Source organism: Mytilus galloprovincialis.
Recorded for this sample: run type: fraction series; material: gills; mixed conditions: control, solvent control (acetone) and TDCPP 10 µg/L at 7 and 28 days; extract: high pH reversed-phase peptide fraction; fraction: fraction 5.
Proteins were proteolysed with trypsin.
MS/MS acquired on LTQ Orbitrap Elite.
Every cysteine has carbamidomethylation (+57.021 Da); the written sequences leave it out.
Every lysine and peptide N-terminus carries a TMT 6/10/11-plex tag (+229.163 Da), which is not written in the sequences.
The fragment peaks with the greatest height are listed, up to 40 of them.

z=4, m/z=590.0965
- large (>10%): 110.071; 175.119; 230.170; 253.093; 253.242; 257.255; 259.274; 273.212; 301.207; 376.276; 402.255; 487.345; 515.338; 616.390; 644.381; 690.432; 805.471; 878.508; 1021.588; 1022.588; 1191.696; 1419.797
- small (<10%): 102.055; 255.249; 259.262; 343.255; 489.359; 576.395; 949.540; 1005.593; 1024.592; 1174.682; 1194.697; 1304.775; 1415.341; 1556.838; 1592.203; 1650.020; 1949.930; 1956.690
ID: ATLEHDISVKDNSLK (0.99)
Modifications: only the fixed ones
Calculated monoisotopic mass: 2356.3571 Da
Bond coverage: 8 of 14
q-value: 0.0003
Protein's organism: Mytilus galloprovincialis
Measured neutral mass: 2356.357 Da
Residues the ladder does not order: H5-D11
Peak assignments:
376.276 → y1
489.359 → y2
576.395 → y3
690.432 → y4
301.207 → b1
402.255 → b2
515.338 → b3
644.381 → b4
273.212 → a1
487.345 → a3
616.390 → a4
102.055 → E immonium
110.071 → H immonium
230.170 → intact tag